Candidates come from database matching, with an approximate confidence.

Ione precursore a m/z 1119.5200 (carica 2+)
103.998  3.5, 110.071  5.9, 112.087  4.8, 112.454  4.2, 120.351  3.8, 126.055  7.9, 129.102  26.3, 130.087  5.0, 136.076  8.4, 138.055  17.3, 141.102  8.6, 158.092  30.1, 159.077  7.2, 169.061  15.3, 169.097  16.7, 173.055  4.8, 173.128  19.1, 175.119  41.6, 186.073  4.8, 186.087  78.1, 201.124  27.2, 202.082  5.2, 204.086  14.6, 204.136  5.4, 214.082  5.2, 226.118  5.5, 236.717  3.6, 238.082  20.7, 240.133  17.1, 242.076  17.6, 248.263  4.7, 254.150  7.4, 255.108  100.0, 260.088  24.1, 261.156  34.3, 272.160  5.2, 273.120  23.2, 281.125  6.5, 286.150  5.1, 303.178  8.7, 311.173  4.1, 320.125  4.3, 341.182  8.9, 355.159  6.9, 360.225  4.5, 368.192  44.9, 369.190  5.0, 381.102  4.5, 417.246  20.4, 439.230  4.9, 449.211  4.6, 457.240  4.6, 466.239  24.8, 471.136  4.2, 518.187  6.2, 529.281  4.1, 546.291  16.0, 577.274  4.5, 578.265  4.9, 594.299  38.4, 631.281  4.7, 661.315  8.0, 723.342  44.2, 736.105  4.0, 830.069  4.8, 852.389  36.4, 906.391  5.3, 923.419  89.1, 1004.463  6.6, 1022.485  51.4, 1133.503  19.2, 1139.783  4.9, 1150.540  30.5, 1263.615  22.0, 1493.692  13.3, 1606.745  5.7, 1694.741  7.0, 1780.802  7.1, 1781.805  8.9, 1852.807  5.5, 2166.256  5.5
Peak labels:
- y1 +R, 175.12
- y2 +Q, 303.18
- y3 +Y, 466.24
- y4 +Q, 594.30
- y5 +E, 723.34
- y6 +E, 852.39
- y7 +A, 923.42
- y8 +V, 1022.49
- y9 +Q, 1150.54
- y10 +L, 1263.62
- y12 +N(deam)D, 1493.69
- y14 +SN, 1694.74
- y15 +S, 1781.81
- y16 +A, 1852.81
- b2 +NA, 186.09
- b3 +S, 273.12
- b5 +LA, 457.24
- y2-NH3, 286.15
- y3-NH3, 449.21
- y4-NH3, 577.27
- y7-NH3, 906.39
- y8-H2O, 1004.46
- y9-NH3, 1133.50
- b2-NH3, 169.06
- b3-H2O, 255.11
- b4-H2O, 368.19
- b5-H2O, 439.23
- a2, 158.09
- int AS, 159.08
- int SL-CO, 173.13
- int SL, 201.12
- int SN, 202.08
- int ASL-H2O, 254.15
- int ASL, 272.16
- Imm-R-NH3, 112.09
- Imm-Y, 136.08
Leading candidate: NASLASSNN(deam)DLQVAEEQYQR (prob. 0.95)
PTMs: deamidation on N9
Calculated monoisotopic mass: 2237.0196 Da
Precursor mass error: +2.6 ppm
Share of listed intensity explained: 68%
Neutral mass: 2237.025 Da
Residues whose order the peaks leave open: N1-A2, S7-N8, N9-D10

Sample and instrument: Organism of origin: Homo sapiens. Sample conditions: material: peripheral blood mononuclear cells; treatment: inflammatory stimulation plus dexamethasone; extract: nuclear proteins; method: Q Exactive LC-MS/MS. Digest: trypsin. For these spectra the fragmentation method was HCD.